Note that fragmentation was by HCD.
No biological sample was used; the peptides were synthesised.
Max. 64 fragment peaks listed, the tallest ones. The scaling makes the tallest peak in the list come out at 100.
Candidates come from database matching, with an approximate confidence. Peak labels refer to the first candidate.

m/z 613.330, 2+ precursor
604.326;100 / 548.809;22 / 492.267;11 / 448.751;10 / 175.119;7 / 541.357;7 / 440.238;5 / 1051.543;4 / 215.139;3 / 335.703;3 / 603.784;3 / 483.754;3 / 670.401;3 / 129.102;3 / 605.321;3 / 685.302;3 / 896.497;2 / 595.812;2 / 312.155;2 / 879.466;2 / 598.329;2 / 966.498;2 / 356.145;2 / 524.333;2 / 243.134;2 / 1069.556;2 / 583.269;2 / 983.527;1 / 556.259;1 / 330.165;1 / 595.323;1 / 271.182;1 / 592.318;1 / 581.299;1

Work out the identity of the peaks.
175.12 y1; 215.14 a2; 243.13 b2; 312.16 b3-H2O; 330.17 b3; 335.70 y5++; 356.15 internal-PEE; 440.24 y7-NH3++; 448.75 y7++; 483.75 y8-NH3++; 492.27 y8++; 524.33 y4-NH3; 541.36 y4; 548.81 y9++; 556.26 b5; 604.33 parent-H2O++; 670.40 y5; 685.30 b6; 879.47 y7-NH3; 896.50 y7; 966.50 y8-NH3; 983.53 y8; 1051.54 b9

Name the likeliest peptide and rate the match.
EISPEEPLRR (99%)